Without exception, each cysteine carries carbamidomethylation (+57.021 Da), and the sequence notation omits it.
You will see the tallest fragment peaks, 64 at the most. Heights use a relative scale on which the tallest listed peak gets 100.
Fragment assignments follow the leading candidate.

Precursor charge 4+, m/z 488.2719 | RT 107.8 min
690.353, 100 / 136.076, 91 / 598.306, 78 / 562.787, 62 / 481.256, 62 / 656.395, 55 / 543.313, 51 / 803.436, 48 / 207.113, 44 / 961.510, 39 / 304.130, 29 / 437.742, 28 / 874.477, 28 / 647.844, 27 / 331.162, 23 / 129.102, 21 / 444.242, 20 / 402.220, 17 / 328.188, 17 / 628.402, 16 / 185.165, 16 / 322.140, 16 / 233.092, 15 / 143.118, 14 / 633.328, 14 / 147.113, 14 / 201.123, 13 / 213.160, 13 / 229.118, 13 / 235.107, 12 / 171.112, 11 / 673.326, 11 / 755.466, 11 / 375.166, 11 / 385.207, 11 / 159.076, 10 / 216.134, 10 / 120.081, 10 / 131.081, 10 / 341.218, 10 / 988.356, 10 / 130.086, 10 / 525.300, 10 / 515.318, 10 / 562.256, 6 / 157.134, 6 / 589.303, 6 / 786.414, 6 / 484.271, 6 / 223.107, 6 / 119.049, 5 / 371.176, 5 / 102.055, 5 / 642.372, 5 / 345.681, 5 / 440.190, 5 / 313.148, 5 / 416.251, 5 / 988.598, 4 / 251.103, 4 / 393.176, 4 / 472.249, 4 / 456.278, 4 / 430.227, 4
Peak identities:
y1-H2O 129.10
y1-NH3 130.09
internal SA-CO 131.08
immonium Y 136.08
internal VA-CO 143.12
y1 147.11
internal SA 159.08
internal VA 171.11
internal IV-CO 185.17
internal DI-CO 201.12
internal AY-CO 207.11
internal IV 213.16
b2 216.13
internal YS-CO 223.11
internal DI 229.12
internal YS-H2O 233.09
internal AY 235.11
internal YS 251.10
internal AYS-H2O 304.13
b3-H2O 313.15
internal AYS 322.14
internal DIV 328.19
b3 331.16
y6++ 345.68
internal AYSA 393.18
y7++ 402.22
a4 416.25
y8++ 437.74
b4 444.24
internal KDIV 456.28
y9-H2O++ 472.25
y9++ 481.26
a5 515.32
b5-H2O 525.30
b5 543.31
y10++ 562.79
y11-H2O++ 589.30
y11++ 598.31
a6 628.40
y5 633.33
y12++ 647.84
b6 656.40
y6-NH3 673.33
y6 690.35
b7 755.47
y7-NH3 786.41
y7 803.44
y8 874.48
y9 961.51
Likeliest peptide: SKDIVLVAYSALGSQRDK [99%]
Calculated mass: 1949.0582 Da; Precursor error: +0.2 ppm; Share of listed intensity explained: 92%; Bonds covered: 13 of 17; Protein match: Aldo-keto reductase family 1 member C3 (AKR1C3, P42330); Measured neutral mass: 1949.058 Da; Order not shown by the fragments: S1-K2, S14-D17

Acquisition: Organism: Homo sapiens. Sample details: method: Q Exactive, LC-MS/MS. Digestion was done with trypsin. Fragmented by HCD.